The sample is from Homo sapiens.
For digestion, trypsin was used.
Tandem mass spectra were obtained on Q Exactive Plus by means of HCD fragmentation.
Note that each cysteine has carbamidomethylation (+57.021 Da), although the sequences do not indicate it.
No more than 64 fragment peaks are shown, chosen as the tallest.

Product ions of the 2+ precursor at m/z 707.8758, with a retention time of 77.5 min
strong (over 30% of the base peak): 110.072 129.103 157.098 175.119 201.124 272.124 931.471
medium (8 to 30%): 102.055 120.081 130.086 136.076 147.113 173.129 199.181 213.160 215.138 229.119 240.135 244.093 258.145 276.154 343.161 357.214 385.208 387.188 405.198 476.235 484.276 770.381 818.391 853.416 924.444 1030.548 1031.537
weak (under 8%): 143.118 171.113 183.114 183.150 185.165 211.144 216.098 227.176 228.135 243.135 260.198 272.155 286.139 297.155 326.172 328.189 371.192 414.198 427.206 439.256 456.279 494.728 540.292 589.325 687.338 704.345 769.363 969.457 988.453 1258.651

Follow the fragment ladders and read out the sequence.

The uncharged mass of the precursor at m/z 707.8758 (2+) is 1413.737 Da.

y series, C-terminal end first, starting from the mass of water plus a proton (19.018):
y1 147.113: +128.095 = K
y2 276.154: +129.041 = E
y3 405.198: +129.044 = E
y4 476.235: +71.037 = A
y5 589.325: +113.090 = L/I
y6 704.345: +115.020 = a gap consistent with D
y7 818.391: +114.046 = N
y8 931.471: +113.080 = L/I
y9 1030.548: +99.077 = V
y11 1258.651: +228.103 = a gap, perhaps D + L/I, or E + V, or M + P, or N + N
MH+ exceeds the last y ion by 156.09, corresponding to a gap, perhaps R, or G + V

We read the b series from the N-terminus, starting from a proton (1.007):
b 157.098: +156.091 = a gap, perhaps R, or G + V
b 272.124: +115.026 = D
b 385.208: +113.084 = L/I
b 484.276: +99.068 = V

The steps fix <gap 156.091>DLVLN<gap 115.020>LAEEK, where a mass stands for residues that they leave open. L is written for L/I.

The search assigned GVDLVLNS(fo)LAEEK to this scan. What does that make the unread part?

GV accounts for the 156.091 gap (calc. 156.090).
S(fo) accounts for the 115.020 gap (calc. 115.027).
The whole peptide comes to 1413.735 Da, against 1413.737 measured.

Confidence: strong, 90%
Marked peaks: 147.113 [y(1)], 276.154 [y(2)], 405.198 [y(3)], 476.235 [y(4)], 589.325 [y(5)], 704.345 [y(6)], 818.391 [y(7)], 931.471 [y(8)], 1030.548 [y(9)], 1258.651 [y(11)], 157.098 [b(2)], 272.124 [b(3)], 385.208 [b(4)], 484.276 [b(5)], 130.086 [y(1)-NH3], 258.145 [y(2)-H2O], 387.188 [y(3)-H2O], 129.103 [a(2)], 357.214 [a(4)], 456.279 [a(5)], 185.165 [int LV-CO], 201.124 [int DL-CO], 213.160 [int LV], 228.135 [int LN], 229.119 [int DL], 328.189 [int VDL], 343.161 [int LNS(fo)], 414.198 [int NS(fo)LA], 102.055 [imm. E]